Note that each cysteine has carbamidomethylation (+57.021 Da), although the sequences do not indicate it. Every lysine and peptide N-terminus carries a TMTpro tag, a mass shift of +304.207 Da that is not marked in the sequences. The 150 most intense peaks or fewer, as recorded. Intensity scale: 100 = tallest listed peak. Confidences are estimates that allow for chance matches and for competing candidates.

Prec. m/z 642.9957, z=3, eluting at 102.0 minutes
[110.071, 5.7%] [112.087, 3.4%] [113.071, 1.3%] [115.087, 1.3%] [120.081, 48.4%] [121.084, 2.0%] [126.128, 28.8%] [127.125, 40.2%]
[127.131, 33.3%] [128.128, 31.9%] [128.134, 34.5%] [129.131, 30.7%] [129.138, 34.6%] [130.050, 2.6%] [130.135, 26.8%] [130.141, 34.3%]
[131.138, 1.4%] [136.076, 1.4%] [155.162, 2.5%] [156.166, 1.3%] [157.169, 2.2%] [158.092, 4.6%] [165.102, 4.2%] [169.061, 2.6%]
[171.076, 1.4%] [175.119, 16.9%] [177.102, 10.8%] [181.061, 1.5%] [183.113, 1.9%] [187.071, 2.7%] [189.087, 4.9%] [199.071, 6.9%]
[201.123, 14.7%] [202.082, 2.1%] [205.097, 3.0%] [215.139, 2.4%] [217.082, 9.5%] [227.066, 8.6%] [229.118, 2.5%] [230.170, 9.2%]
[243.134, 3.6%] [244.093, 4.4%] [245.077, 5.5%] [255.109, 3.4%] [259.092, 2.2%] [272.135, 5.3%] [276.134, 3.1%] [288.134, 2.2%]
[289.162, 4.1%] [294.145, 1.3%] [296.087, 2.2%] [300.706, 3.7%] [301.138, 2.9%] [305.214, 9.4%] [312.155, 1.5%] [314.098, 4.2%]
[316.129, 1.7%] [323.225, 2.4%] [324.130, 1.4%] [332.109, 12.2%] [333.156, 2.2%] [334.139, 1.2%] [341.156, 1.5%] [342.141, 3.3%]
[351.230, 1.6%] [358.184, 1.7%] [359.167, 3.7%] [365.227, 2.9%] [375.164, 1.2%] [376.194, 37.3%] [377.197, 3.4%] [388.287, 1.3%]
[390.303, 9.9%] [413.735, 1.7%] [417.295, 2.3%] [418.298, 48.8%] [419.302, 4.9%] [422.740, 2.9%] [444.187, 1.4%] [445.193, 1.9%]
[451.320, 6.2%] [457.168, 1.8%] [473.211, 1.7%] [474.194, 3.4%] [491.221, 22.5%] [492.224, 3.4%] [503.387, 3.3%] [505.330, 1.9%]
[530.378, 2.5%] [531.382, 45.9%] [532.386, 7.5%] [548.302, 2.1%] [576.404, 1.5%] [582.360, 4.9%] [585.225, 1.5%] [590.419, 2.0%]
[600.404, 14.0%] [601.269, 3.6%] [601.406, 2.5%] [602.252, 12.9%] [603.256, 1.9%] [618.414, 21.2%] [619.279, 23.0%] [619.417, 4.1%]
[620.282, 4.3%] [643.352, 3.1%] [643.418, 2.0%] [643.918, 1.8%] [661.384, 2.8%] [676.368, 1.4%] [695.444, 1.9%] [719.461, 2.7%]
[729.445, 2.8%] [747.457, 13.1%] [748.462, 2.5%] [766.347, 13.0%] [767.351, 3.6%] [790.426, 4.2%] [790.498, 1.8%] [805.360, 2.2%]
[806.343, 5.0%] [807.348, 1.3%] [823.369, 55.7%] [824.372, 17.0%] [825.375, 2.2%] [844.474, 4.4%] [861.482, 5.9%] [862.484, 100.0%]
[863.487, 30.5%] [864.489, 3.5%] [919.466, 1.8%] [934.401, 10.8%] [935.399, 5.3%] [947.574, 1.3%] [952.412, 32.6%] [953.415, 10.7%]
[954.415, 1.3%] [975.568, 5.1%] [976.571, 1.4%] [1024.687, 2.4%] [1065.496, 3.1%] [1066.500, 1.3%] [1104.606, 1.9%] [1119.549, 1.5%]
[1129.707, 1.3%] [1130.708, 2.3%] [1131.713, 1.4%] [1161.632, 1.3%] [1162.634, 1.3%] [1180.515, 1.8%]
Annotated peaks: imm R-NH3 112.087, imm F 120.081, imm F 13C 121.084, tag reporter 126.128, tag reporter 127.125, tag reporter 127.131, tag reporter 128.128, tag reporter 128.134, tag reporter 129.131, tag reporter 129.138, tag reporter 130.135, tag reporter 130.141, tag reporter 131.138, y1-NH3 158.092, int(EG-H2O) 169.061, y1 175.119, int(GF-CO) 177.102, int(LS-H2O) 183.113, int(EG) 187.071, int(SE-CO) 189.087, int(SE-H2O) 199.071, int(LS) 201.123, int(SN) 202.082, int(GF) 205.097, int(IE-CO) 215.139, int(SE) 217.082, int(ED-H2O) 227.066, int(DI) 229.118, int(IE) 243.134, int(QD) 244.093, int(ED) 245.077, y2-NH3 272.135, int(FQ) 276.134, y2 289.162, y5-H2O²⁺ 301.138, whole tag 305.214, int(SED-H2O) 314.098, int(EGF-H2O) 316.129, int(SED) 332.109, int(GFQ) 333.156, int(EGF) 334.139, y3-H2O 358.184, y3-NH3 359.167, y6-NH3²⁺ 375.164, y3 376.194, y3 13C 377.197, a1 390.303, b1 418.298, b1 13C 419.302, int(LSED) 445.193, y4-H2O 473.211, y4-NH3 474.194, y4 491.221, y4 13C 492.224, a2 503.387, b2 531.382, b2 13C 532.386, a3 590.419, b3-H2O 600.404, y5-H2O 601.269, b3-H2O 13C 601.406, y5-NH3 602.252, y5-NH3 13C 603.256, b3 618.414, y5 619.279, b3 13C 619.417, y5 13C 620.282, a4 719.461, b4-H2O 729.445, b4 747.457, b4 13C 748.462, y6 766.347, y6 13C 767.351, y7-H2O 805.360, y7-NH3 806.343, y7-NH3 13C 807.348, y7 823.369, y7 13C 824.372, y7 13C2 825.375, b5-H2O 844.474, b5 862.484, b5 13C 863.487, b5 13C2 864.489, y8-H2O 934.401, y8-H2O 13C 935.399, a6 947.574, y8 952.412, y8 13C 953.415, y8 13C2 954.415, b6 975.568, b6 13C 976.571, y9 1065.496, y9 13C 1066.500, b7 1104.606, b8 1161.632, b8 13C 1162.634, y10 1180.515
Interpretation: LLSEDIEGFQDSNR - very high
Mods: only the fixed ones | Elemental formula: C76[13C]7H132N20[15N]2O30 | Monoisotopic mass: 1925.9655 Da | Intensity explained: 90% | Cleavages seen: 13 of 13 | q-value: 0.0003 | Protein's organism: Homo sapiens | Neutral mass: 1925.965 Da | Residues whose order the peaks leave open: none

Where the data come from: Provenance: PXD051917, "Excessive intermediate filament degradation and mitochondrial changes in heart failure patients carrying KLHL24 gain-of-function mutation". Origin (species): Homo sapiens. The protein sample was treated with trypsin for digestion. Instrument = Orbitrap Exploris 480; fragmentation = HCD.